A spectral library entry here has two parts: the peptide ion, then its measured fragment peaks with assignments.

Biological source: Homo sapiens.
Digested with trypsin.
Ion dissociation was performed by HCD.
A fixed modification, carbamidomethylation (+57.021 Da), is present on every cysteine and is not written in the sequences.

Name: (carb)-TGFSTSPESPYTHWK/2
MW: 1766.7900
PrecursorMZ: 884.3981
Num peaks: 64
120.081 665 imm. F
129.102 109 y1-H2O
136.076 143 imm. Y
145.061 77 b1
147.112 105 y1
171.076 96
175.119 79
177.101 80 internal GF-CO
184.071 264 b2-H2O
185.092 138 internal SP
202.082 89 b2
205.097 81 internal GF
227.102 88 internal PE
292.128 113 internal GFS
314.135 97 internal SPE
321.155 408 a3
324.145 80 internal HW
330.144 261 internal SPY-H2O
333.191 178 y2
348.155 332 internal SPY
349.150 503 b3
365.181 78
375.164 127
393.175 88 internal GFST
418.172 148 b4-H2O
419.229 216
436.182 182 b4
447.223 348
470.250 243 y3
500.249 87
501.207 167
514.227 127
518.262 213
519.216 105 b5-H2O
532.240 113
563.242 79
571.298 143 y4
572.774 192 y9^2
587.277 74
606.248 108 b6-H2O
613.297 164
616.289 84 y10^2
631.309 128
658.321 82
683.338 287
684.331 107
702.345 99
727.411 174
784.356 79
804.427 462
812.353 154
813.371 84
831.414 425 y6
872.524 101
918.441 315 y7
998.422 93
1047.485 102 y8
1126.528 83 y9-H2O
1131.577 112
1144.540 999 y9
1231.574 361 y10
1332.630 172 y11
1333.615 129
1419.652 224 y12
Confidence: 99%

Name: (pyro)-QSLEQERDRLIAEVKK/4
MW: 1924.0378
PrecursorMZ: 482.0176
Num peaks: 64
147.113 353 y1
171.076 192 a2
173.128 166
187.642 123 y3^2
199.071 120 b2
199.181 66
228.170 70 internal VK
243.134 61 internal LE
257.197 53 y2-H2O
266.150 112
275.207 151 y2
294.144 63 b3-H2O
312.154 53 b3
374.276 139 y3
397.271 56
432.499 82 y14^4
432.750 90 y14^4 13C
452.934 107 y11^3
478.815 52 y8^2
489.618 82
489.949 189
490.291 70
495.623 360 y12^3
503.315 71 y4
506.782 52
526.630 87
527.291 100
532.634 507
538.637 999 y13^3
542.303 76
556.293 134
561.783 80
563.266 66 b9^2
564.327 84
570.330 67
570.664 101
574.358 118 y5
576.332 228 y14^3
576.666 344 y14^3 13C
599.339 66
605.344 76 y15^3
605.838 95
606.824 58
611.315 213
619.810 64 b10^2
620.818 297
656.357 64
658.280 52
661.354 162
669.875 217
670.362 253
676.351 129 b11^2
677.354 178
678.367 52
678.879 69
711.874 143 b12^2
725.397 222
726.891 90
734.401 470
743.404 106
762.399 54
776.392 205 b13^2
790.942 204
834.463 52
Confidence: 99%

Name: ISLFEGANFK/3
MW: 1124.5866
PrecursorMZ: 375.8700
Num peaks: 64
120.082 999 imm. F
129.067 62 internal GA
129.103 166 y1-H2O
130.051 90
130.067 22
130.087 97 y1-NH3
141.067 25
147.114 176 y1
169.062 39
173.129 291 a2
175.087 16
183.114 138 b2-H2O
186.088 101 internal AN
201.125 296 b2
217.099 38
217.146 31
233.166 109 internal LF-CO
234.125 165 internal NF-CO
240.099 27
240.136 13 y4^2
243.110 160 internal GAN
249.124 48 internal FE-CO
251.176 38
261.161 53 internal LF
262.119 38 internal NF
269.189 27
276.172 51 y2-H2O
277.120 71 internal FE
284.011 56
294.183 387 y2
296.199 630 b3-H2O
303.171 48
304.168 26
309.121 45
313.025 29
314.209 153 b3
316.132 23 internal FEG-H2O
320.200 29
326.147 27
330.182 25 internal SLF-H2O
334.142 39 internal FEG
346.178 36
348.193 52 internal SLF
354.143 59
362.184 67
363.201 26
373.190 27
390.179 37 internal GANF
391.200 200 y3-NH3
408.227 328 y3
433.283 119 a4
461.280 64 b4
462.228 40
479.264 148 y4
483.220 24
501.208 22
519.260 35 y5-NH3
536.286 617 y5
630.296 31
647.319 235 y6-H2O
665.327 79 y6
776.378 20
812.399 60 y7
1125.587 20
Confidence: 90%

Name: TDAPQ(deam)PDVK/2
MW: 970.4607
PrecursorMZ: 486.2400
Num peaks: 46
125.055 11
129.066 19
129.103 16 y1-H2O
129.248 13
147.113 39 y1
154.375 13
162.727 13
164.922 14
169.097 15 internal AP
171.077 98
180.100 21
181.506 15
183.299 16
189.088 142 a2
196.812 17
215.140 37
217.082 829 b2
227.104 22 internal PQ(deam)
229.155 20 y2-NH3
243.135 17
246.182 237 y2
269.137 20
270.109 26 b3-H2O
288.119 279 b3
312.159 21 internal PDV
339.167 21
342.683 225 y6^2
378.201 228 y7^2
399.898 22
439.183 109 internal PQ(deam)PD
458.261 263 y4
468.874 31
477.747 21
488.862 134
499.612 21
510.222 27
517.410 20
538.250 34 internal PQ(deam)PDV
587.308 68 y5
665.111 21
684.357 999 y6
685.199 19
685.241 25
729.385 40
755.395 441 y7
870.418 100 y8
Confidence: 99%

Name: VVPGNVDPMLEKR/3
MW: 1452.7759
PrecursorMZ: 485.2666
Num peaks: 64
120.081 70
127.086 43 internal PG-CO
129.102 30
153.102 50
155.081 117 internal PG
171.149 510 a2
172.071 86 internal GN
175.119 158 y1
186.123 57 internal NV-CO
199.144 148 b2
201.105 72 internal PM-CO
214.119 42 internal NV
229.100 65 internal PM
241.130 18
269.124 312 internal PGN
271.139 34 internal GNV
273.174 30 y4^2
290.639 20
303.214 254 y2
323.171 31
329.146 34 internal NVD
338.694 20 y5^2
340.197 173
342.184 21 internal PML
351.168 23
368.193 161 internal VPGN
369.139 18
384.151 56
386.168 44 internal GNVD
387.220 477 y6^2
394.208 20
419.220 203 y11^3
420.182 33
432.256 158 y3
437.214 44
438.202 20
444.735 39 y7^2
455.223 28
465.207 36
466.193 87
471.228 26 internal PMLE
482.307 20
483.219 604 internal PGNVD
494.266 21 y8^2
545.340 382 y4
551.286 23 y9^2
579.800 104 y10^2
580.289 79
581.273 22
599.320 20 internal PMLEK
619.819 36 y11-NH3^2
628.326 207 y11^2
676.380 175 y5
711.314 51
756.407 36 y6-NH3
773.433 999 y6
789.357 17
870.446 19 y7-H2O
871.443 19 y7-H2O 13C
888.460 242 y7
987.525 62 y8
1101.573 23 y9
1102.563 24
1158.589 70 y10
Confidence: 99%

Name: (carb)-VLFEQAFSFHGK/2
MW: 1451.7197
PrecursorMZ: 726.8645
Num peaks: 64
120.081 834 imm. F
129.102 224 y1-H2O
130.065 87
130.086 102 y1-NH3
136.076 327
141.102 73
143.082 397 b1
147.113 151 y1
157.133 99
159.092 130
169.133 71
173.128 136
175.119 253
183.149 100
185.129 157
185.165 142
186.124 74 y2-H2O
187.144 107
197.128 99
199.181 115
201.123 152
204.134 154 y2
211.145 102
213.160 104
215.139 122
219.149 163
227.176 86
228.134 97
229.118 72
233.129 100
233.165 212 internal LF-CO
240.098 70
243.133 100
247.143 104
249.122 116 internal FE-CO
256.165 521 b2
261.124 72
261.159 164 internal LF
277.118 162 internal FE
279.134 999
286.103 102
341.190 279 y3
390.209 91
403.234 132 b3
405.175 91 internal FEQ
488.263 111 y4
575.296 210 y5
599.290 72 y10^2
655.352 82
660.389 173
722.359 253 y6
731.377 76 b6
773.480 127
784.394 73
793.400 297 y7
854.375 83
903.443 73 y8-H2O
904.432 228 y8-NH3
921.455 213 y8
967.496 99
1032.493 115 y9-H2O
1050.501 301 y9
1189.663 160
1197.569 264 y10
Confidence: 99%